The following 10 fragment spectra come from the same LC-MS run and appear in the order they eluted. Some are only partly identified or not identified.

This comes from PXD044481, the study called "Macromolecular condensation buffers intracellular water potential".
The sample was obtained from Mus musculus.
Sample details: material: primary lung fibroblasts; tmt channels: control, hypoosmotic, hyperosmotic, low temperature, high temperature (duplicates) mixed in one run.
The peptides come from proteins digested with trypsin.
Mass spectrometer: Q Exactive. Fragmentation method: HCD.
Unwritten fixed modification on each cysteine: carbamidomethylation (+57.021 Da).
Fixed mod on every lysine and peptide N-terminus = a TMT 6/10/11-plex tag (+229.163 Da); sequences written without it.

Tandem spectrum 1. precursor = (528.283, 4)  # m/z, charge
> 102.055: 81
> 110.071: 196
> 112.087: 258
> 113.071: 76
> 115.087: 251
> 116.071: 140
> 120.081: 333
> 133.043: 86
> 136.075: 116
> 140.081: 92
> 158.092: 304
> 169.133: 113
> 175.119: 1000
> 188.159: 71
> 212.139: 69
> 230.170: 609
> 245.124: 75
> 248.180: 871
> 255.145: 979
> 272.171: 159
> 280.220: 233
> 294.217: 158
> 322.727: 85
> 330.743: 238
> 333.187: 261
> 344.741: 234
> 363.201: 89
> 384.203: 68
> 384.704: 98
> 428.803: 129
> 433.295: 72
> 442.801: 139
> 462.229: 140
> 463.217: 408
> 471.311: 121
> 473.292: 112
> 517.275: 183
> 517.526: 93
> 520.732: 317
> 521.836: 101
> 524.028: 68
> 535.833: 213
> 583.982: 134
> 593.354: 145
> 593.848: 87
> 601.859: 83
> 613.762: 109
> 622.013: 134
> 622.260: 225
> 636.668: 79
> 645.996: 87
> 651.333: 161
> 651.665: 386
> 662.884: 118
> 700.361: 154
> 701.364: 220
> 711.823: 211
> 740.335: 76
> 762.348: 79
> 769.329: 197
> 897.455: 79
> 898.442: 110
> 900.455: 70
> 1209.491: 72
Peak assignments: E immonium = 102.055, R-NH3 immonium = 112.087, F immonium = 120.081, C(cam) immonium = 133.043, y1-NH3 = 158.092, y1 = 175.119, intact tag = 230.170, y2-NH3 = 245.124, b1^2 = 294.217, y3 = 333.187, b2^2 = 344.741, b4^2 = 442.801, y4 = 462.229, y7^2 = 463.217, b5^2 = 471.311, y8^2 = 520.732, p-NH3^4 = 524.028, b6^2 = 535.833, y10^2 = 613.762, y5 = 622.260, b8-NH3^2 = 662.884, y12^2 = 711.823, y13^2 = 762.348, y6 = 769.329, y10-NH3 = 1209.491
Possible identities:
1. KTPVGEDRFCEASR, 99%
PTMs: only the fixed ones | Calculated mass: 2109.1043 Da | Protein: 182 kDa tankyrase-1-binding protein (Tnks1bp1, P58871)

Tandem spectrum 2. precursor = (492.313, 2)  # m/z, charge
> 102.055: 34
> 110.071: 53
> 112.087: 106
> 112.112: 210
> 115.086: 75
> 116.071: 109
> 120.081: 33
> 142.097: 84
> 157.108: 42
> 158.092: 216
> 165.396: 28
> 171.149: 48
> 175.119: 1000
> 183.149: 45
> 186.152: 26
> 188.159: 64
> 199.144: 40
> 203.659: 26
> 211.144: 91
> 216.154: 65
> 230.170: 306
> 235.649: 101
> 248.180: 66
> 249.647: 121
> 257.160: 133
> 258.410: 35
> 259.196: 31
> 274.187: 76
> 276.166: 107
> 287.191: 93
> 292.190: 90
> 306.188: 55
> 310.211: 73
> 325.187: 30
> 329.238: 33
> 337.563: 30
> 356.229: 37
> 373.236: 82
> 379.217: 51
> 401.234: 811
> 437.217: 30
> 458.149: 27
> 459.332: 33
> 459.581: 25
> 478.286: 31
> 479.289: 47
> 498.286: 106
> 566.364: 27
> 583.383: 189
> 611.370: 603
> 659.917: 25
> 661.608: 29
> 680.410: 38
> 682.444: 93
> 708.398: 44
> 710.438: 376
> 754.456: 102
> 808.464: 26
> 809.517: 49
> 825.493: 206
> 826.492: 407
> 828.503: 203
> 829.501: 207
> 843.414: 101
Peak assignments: R-NH3 immonium = 112.087, y1-H2O = 157.108, y1-NH3 = 158.092, VV-CO internal = 171.149, y1 = 175.119, PL-CO internal = 183.149, VV internal = 199.144, PL internal = 211.144, intact tag = 230.170, y2-NH3 = 257.160, a1 = 259.196, y2 = 274.187, b1 = 287.191, PLV internal = 310.211, NPL internal = 325.187, y3-NH3 = 356.229, a2 = 373.236, b2 = 401.234, b3 = 498.286, y5-NH3 = 566.364, b4 = 611.370, y6-NH3 = 680.410, a5 = 682.444, b5 = 710.438
Possible identities:
1. GNPLVVR, 99%
PTMs: only the fixed ones | Calculated mass: 982.6127 Da | Protein: Leucine-rich repeat-containing protein 58 (Lrrc58, Q3UGP9)

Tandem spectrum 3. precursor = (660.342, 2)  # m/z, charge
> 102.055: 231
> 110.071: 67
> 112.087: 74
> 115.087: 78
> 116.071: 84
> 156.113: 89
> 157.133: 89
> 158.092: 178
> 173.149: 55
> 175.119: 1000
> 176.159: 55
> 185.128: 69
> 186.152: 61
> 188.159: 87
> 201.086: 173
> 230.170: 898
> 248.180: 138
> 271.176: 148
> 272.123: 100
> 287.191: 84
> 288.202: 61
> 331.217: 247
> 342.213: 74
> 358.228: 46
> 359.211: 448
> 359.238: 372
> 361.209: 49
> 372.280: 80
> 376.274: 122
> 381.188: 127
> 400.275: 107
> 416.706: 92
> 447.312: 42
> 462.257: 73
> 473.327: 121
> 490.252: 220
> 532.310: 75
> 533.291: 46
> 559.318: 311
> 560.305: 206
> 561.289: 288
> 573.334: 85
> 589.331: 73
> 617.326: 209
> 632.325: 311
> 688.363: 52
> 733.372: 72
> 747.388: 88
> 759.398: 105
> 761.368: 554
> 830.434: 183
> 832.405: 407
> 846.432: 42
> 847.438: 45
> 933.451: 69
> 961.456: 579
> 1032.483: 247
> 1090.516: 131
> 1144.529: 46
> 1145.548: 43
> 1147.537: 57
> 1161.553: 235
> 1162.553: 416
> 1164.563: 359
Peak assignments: E immonium = 102.055, R-NH3 immonium = 112.087, AL-CO internal = 157.133, y1-NH3 = 158.092, y1 = 175.119, AL internal = 185.128, AE internal = 201.086, intact tag = 230.170, y2-NH3 = 271.176, AAE internal = 272.123, y2 = 288.202, a1 = 331.217, y3-NH3 = 342.213, b1 = 359.211, y3 = 359.238, a2 = 462.257, b2 = 490.252, a3 = 533.291, y5 = 559.318, b3 = 561.289, b4 = 632.325, y6 = 688.363, a5 = 733.372, y7 = 759.398, b5 = 761.368, y8 = 830.434, b6 = 832.405, a7 = 933.451, b7 = 961.456, b8 = 1032.483
Possible identities:
1. EMAAEAEALR, 99%
PTMs: only the fixed ones | Calculated mass: 1318.6754 Da | Protein: Bis(5'-adenosyl)-triphosphatase (Fhit, O89106)

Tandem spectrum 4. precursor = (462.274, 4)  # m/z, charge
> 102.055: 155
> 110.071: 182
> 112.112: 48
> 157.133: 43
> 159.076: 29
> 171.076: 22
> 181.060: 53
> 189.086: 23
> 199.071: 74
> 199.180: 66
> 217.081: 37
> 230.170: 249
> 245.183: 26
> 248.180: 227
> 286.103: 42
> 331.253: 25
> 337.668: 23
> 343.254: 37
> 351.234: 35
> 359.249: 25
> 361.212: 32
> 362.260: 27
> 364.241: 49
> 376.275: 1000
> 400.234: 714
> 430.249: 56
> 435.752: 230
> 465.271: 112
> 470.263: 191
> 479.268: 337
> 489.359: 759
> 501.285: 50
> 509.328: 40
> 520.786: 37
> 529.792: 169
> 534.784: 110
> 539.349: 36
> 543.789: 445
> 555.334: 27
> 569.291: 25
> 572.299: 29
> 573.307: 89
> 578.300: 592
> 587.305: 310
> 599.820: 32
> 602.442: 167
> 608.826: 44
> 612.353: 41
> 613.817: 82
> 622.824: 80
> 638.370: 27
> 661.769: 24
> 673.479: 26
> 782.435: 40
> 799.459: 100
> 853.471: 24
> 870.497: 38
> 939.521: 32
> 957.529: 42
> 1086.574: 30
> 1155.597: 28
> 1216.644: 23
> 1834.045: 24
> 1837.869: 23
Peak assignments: E immonium = 102.055, AS internal = 159.076, SE-CO internal = 189.086, SE-H2O internal = 199.071, SE internal = 217.081, intact tag = 230.170, y2^2 = 245.183, y1-NH3 = 359.249, y1 = 376.275, b6^2 = 400.234, b7^2 = 435.752, b8-H2O^2 = 470.263, b8^2 = 479.268, y2 = 489.359, b9-H2O^2 = 534.784, b3-NH3 = 539.349, b9^2 = 543.789, b10-H2O^2 = 578.300, b10^2 = 587.305, y3 = 602.442, b11-H2O^2 = 613.817, b11^2 = 622.824, y4 = 673.479, b6-NH3 = 782.435, b6 = 799.459, b7-NH3 = 853.471, b7 = 870.497, b8-H2O = 939.521, b8 = 957.529, b9 = 1086.574, b10-H2O = 1155.597
Possible identities:
1. RAVAGDASESALLK, 99%
PTMs: only the fixed ones | Calculated mass: 1845.0726 Da | Protein: Sodium/potassium-transporting ATPase subunit alpha-1 (Atp1a1, Q8VDN2)

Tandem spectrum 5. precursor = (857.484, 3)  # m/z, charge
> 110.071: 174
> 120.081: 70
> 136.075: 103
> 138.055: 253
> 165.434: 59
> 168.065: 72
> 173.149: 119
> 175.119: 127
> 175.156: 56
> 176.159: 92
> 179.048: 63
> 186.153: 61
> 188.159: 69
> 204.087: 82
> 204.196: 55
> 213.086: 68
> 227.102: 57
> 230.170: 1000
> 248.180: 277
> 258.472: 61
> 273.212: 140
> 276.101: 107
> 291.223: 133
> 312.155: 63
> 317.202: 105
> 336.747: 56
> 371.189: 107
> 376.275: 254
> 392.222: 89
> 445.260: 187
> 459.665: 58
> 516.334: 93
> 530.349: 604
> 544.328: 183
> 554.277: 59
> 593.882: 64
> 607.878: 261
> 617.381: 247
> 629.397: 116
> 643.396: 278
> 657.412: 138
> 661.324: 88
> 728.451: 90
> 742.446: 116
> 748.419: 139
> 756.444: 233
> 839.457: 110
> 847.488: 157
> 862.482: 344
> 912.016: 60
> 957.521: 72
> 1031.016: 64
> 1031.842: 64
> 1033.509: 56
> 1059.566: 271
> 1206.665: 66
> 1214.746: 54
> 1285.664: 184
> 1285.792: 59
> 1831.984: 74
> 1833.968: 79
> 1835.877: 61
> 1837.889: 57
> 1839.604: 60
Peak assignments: PD internal = 213.086, PE internal = 227.102, intact tag = 230.170, PDV internal = 312.155, b1 = 317.202, y1 = 376.275, b2 = 445.260, a3 = 516.334, y3 = 530.349, b3 = 544.328, b7^2 = 607.878, y4 = 617.381, b8^2 = 643.396, b4 = 657.412, b5 = 728.451, y5 = 748.419, b10^2 = 756.444, y6 = 847.488, b12^2 = 862.482, b13^2 = 912.016, y14^2 = 957.521, y8 = 1059.566, b7 = 1214.746, y10 = 1285.664, b8 = 1285.792
Possible identities:
1. SQVIAEKAPEPDVMSPGK, 99%
PTMs: only the fixed ones | Calculated mass: 2569.4394 Da | Protein: Dedicator of cytokinesis protein 5 (Dock5, B2RY04)

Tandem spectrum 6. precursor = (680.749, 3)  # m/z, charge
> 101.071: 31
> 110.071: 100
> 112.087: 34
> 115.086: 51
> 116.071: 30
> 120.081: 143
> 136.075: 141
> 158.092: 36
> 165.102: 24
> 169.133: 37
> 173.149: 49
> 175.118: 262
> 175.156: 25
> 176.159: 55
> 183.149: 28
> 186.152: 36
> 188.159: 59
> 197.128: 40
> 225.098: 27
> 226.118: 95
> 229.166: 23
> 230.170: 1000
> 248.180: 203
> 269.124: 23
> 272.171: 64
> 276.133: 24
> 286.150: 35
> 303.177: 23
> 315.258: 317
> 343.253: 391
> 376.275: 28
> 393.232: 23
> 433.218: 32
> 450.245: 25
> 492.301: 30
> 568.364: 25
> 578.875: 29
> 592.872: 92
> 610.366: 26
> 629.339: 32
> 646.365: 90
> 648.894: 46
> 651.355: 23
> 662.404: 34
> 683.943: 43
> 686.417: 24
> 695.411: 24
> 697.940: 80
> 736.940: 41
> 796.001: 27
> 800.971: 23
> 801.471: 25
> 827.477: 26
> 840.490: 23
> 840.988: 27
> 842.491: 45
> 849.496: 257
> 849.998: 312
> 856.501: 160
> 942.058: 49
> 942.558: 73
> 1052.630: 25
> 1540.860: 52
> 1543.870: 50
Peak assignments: Q immonium = 101.071, R-NH3 immonium = 112.087, F immonium = 120.081, y1-NH3 = 158.092, PV-CO internal = 169.133, y1 = 175.118, PV internal = 197.128, PQ internal = 226.118, intact tag = 230.170, FQ internal = 276.133, y2-NH3 = 286.150, y2 = 303.177, a1 = 315.258, b1 = 343.253, y3-NH3 = 433.218, y3 = 450.245, b3 = 568.364, b7^2 = 592.872, y5-NH3 = 629.339, y5 = 646.365, y10^2 = 686.417, b9^2 = 697.940, y11^2 = 736.940, b11^2 = 796.001, y12^2 = 800.971, y12^2 13C = 801.471, b6 = 827.477, y13-H2O^2 = 840.490, y13-NH3^2 = 840.988, PQTGTK internal = 842.491, y13^2 = 849.496, y13^2 13C = 849.998, y7 = 856.501
Possible identities:
1. LPQTGTKPLPVFQR, 99%
PTMs: only the fixed ones | Calculated mass: 2039.2297 Da | Protein: Nesprin-2 (Syne2, Q6ZWQ0)

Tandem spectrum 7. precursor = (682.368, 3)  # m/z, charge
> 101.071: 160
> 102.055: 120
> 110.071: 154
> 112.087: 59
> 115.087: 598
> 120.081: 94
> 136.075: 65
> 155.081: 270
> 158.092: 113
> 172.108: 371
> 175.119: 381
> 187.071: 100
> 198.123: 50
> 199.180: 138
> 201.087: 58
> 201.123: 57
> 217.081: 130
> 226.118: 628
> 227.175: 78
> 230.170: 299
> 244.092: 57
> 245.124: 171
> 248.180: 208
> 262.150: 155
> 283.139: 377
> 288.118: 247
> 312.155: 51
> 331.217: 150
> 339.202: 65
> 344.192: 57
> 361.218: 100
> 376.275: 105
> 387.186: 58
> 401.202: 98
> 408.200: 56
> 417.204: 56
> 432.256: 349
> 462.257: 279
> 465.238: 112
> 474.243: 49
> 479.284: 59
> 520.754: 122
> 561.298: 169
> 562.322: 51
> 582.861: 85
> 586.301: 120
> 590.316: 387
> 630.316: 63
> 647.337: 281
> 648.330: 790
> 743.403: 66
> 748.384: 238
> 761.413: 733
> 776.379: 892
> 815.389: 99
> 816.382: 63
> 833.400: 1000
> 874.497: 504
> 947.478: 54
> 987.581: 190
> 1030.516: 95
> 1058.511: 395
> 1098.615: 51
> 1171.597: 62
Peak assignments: Q immonium = 101.071, E immonium = 102.055, R-NH3 immonium = 112.087, GP internal = 155.081, y1-NH3 = 158.092, y3-H2O^2 = 172.108, y1 = 175.119, GE internal = 187.071, PQ-CO internal = 198.123, LL-CO internal = 199.180, EA internal = 201.087, LS internal = 201.123, SE internal = 217.081, PQ internal = 226.118, LL internal = 227.175, intact tag = 230.170, GEG internal = 244.092, y2-NH3 = 245.124, y2 = 262.150, GPQ internal = 283.139, SEA internal = 288.118, b1 = 331.217, PQL internal = 339.202, y3-NH3 = 344.192, y3 = 361.218, SEAV internal = 387.186, LSEA internal = 401.202, y4 = 432.256, b2 = 462.257, y5 = 561.298, a3 = 562.322, b3 = 590.316, b4-NH3 = 630.316, b4 = 647.337, y6 = 648.330, y7-H2O = 743.403, a5 = 748.384, y7 = 761.413, b5 = 776.379, b6-H2O = 815.389, b6 = 833.400, y8 = 874.497, y9 = 987.581, a8 = 1030.516, b8 = 1058.511, y10-NH3 = 1098.615, b9 = 1171.597
Possible identities:
1. TMQGEGPQLLLSEAVSR, 99%
PTMs: only the fixed ones | Calculated mass: 2044.0826 Da | Protein: Large proline-rich protein BAG6 (Bag6, Q9Z1R2)

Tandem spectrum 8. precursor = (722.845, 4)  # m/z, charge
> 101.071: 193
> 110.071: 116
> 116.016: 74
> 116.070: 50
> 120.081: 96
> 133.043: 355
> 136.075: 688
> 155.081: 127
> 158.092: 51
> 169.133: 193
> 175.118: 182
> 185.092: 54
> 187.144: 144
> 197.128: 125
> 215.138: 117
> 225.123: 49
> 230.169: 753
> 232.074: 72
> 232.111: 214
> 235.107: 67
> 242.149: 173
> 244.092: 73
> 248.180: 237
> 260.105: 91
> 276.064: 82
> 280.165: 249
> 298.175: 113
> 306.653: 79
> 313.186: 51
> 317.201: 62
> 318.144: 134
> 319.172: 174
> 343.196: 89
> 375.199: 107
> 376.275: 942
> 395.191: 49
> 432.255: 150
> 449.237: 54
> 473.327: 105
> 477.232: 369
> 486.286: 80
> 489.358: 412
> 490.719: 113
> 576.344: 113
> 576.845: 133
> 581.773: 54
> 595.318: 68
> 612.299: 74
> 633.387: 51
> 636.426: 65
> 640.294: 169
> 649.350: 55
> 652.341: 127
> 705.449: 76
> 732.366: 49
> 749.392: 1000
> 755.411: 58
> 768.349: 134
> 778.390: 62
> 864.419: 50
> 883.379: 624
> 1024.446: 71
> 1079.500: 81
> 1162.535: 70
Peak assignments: Q immonium = 101.071, C(cam) immonium = 133.043, Y immonium = 136.075, y1-NH3 = 158.092, y1 = 175.118, intact tag = 230.169, PVT-H2O internal = 280.165, PVT internal = 298.175, QLA internal = 313.186, b1 = 317.201, PGY internal = 318.144, y3 = 319.172, TLQ internal = 343.196, y7^2 = 375.199, y4 = 432.255, a2 = 449.237, b2 = 477.232, y5 = 595.318, a3 = 612.299, b3 = 640.294, y6 = 652.341, y7-NH3 = 732.366, y7 = 749.392, b4 = 768.349, y8 = 864.419, b5 = 883.379, y9 = 1024.446, b7 = 1079.500, b8-H2O = 1162.535
Possible identities:
1. SCYQDPVTLQLACVCDPGYIGSR, 99%
PTMs: only the fixed ones | Calculated mass: 2887.3506 Da | Protein: Laminin subunit beta-1 (Lamb1, P02469)

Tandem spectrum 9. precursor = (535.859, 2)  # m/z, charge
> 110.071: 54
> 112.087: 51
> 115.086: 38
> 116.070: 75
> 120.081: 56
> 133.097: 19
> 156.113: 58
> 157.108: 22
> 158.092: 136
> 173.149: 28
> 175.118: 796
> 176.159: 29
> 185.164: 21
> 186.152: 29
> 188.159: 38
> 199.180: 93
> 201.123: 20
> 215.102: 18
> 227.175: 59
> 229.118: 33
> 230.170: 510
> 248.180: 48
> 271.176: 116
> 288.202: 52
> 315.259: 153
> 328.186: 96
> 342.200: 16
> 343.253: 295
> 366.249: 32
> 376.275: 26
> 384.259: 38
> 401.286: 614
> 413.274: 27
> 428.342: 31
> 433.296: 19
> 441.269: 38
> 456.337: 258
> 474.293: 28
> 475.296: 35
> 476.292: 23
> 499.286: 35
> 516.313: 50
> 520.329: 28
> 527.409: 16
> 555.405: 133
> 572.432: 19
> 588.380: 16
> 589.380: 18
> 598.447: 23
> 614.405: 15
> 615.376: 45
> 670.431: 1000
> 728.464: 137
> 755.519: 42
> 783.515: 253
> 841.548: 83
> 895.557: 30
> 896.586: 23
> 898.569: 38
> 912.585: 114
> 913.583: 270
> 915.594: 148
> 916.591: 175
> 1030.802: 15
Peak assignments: R-NH3 immonium = 112.087, y1-H2O = 157.108, y1-NH3 = 158.092, y1 = 175.118, LI-CO internal = 199.180, DL-CO internal = 201.123, VD internal = 215.102, LI internal = 227.175, DL internal = 229.118, intact tag = 230.170, y2-NH3 = 271.176, y2 = 288.202, a1 = 315.259, LVD internal = 328.186, DLI internal = 342.200, b1 = 343.253, y3-NH3 = 384.259, y3 = 401.286, a2 = 428.342, LVDL internal = 441.269, b2 = 456.337, y4-NH3 = 499.286, y4 = 516.313, a3 = 527.409, b3 = 555.405, y5 = 615.376, b4 = 670.431, y6 = 728.464, a5 = 755.519, b5 = 783.515
Possible identities:
1. LLVDLIR, 25%
2. ILVDLLR, 25%
3. LLVDLLR, 25%
4. LIVDLLR, 25%

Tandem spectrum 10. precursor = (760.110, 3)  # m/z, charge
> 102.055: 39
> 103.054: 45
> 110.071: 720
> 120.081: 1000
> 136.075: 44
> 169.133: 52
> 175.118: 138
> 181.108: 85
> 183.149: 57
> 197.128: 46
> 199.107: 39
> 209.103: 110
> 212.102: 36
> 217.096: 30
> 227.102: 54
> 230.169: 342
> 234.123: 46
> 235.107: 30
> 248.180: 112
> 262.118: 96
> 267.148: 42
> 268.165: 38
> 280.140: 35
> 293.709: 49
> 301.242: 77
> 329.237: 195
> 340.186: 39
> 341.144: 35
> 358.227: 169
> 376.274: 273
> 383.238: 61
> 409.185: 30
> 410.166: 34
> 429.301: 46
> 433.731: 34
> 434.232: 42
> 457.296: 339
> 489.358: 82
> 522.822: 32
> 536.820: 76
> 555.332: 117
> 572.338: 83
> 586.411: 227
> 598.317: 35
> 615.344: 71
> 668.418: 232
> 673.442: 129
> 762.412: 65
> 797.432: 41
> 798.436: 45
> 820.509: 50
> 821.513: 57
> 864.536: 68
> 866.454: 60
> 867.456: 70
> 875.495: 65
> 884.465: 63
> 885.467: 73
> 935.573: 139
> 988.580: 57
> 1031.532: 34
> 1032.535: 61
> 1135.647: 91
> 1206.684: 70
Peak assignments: E immonium = 102.055, H immonium = 110.071, F immonium = 120.081, PV-CO internal = 169.133, y1 = 175.118, AH-CO internal = 181.108, PV internal = 197.128, PT internal = 199.107, AH internal = 209.103, PE internal = 227.102, intact tag = 230.169, PVA internal = 268.165, AHA internal = 280.140, a1 = 301.242, b1 = 329.237, PEL internal = 340.186, b8^2 = 536.820, b3 = 555.332, b9^2 = 572.338, y5-NH3 = 598.317, y5 = 615.344, b4 = 668.418, y6 = 762.412, b6 = 864.536, y7 = 875.495, b7 = 935.573, y8 = 988.580, y9 = 1135.647, y10 = 1206.684
Possible identities:
1. VPELPVAHAFLLFPTIER, 99%
PTMs: only the fixed ones | Calculated mass: 2277.3088 Da | Protein: Lipid droplet-associated hydrolase (Ldah, A0AAR0Q0P9)